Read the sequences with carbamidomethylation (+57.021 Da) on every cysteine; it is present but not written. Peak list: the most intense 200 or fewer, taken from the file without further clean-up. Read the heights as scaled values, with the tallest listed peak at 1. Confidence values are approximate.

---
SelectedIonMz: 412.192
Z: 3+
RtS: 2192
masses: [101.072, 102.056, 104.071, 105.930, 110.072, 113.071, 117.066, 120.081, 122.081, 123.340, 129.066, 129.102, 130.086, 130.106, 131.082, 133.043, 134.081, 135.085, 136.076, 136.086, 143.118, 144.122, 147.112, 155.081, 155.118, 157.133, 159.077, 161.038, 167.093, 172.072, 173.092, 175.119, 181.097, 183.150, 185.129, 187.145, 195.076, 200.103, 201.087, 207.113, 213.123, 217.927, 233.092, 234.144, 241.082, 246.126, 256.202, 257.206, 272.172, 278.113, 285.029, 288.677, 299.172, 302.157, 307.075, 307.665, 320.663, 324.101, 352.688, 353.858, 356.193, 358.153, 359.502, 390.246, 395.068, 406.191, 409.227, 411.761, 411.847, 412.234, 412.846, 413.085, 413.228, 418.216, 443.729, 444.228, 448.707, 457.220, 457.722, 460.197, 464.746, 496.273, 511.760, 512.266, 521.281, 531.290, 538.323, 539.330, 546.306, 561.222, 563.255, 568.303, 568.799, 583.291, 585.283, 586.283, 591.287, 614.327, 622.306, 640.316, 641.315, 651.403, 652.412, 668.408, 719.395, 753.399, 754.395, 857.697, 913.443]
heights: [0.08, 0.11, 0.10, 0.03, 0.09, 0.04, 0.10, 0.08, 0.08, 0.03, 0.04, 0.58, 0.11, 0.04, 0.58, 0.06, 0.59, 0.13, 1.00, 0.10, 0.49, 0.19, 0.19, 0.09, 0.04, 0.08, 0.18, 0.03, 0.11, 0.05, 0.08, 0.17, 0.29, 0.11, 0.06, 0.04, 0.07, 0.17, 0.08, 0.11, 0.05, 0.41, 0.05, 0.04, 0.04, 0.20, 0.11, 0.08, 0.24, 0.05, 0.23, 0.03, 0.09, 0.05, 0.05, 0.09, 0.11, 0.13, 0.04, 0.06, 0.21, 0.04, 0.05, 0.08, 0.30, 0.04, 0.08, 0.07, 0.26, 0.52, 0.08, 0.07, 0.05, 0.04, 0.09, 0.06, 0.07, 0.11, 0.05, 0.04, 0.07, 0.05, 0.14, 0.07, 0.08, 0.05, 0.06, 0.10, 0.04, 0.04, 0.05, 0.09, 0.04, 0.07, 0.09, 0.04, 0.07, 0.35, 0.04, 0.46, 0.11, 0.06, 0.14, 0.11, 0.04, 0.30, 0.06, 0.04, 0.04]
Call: SAYCLGSSHPR
Confidence: near certain, 99%
Modified residues: only the fixed ones | Calculated monoisotopic mass: 1233.5561 Da | Explained intensity: 28% | Cleavages seen: 8 of 10 | Species: Homo sapiens | Order not fixed by the main ion series: S1-A2
Matched peaks: 110.072 Imm-H, 131.082 a_2, 133.043 Imm-C(cam), 136.076 Imm-Y, 159.077 b_2, 175.119 y_1, 272.172 y_2, 320.663 y_6(2+), 359.502 y_9(3+), 406.191 precursor-H2O(3+), 409.227 y_3, 448.707 y_8-NH3(2+), 457.220 y_8(2+), 457.722 y_8(2+) 13C, 583.291 y_5, 622.306 y_6-H2O, 640.316 y_6, 641.315 y_6 13C, 753.399 y_7, 913.443 y_8

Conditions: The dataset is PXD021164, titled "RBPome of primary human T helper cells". Derived from Homo sapiens. Recorded for this sample: material: CD4+ T helper cells (TH0 culture); treatment: UV crosslinking; extract: oligo-dT RNA interactome capture eluate, RNase treated. The protease here was trypsin. The spectra come from Q Exactive HF, and fragmentation was by HCD.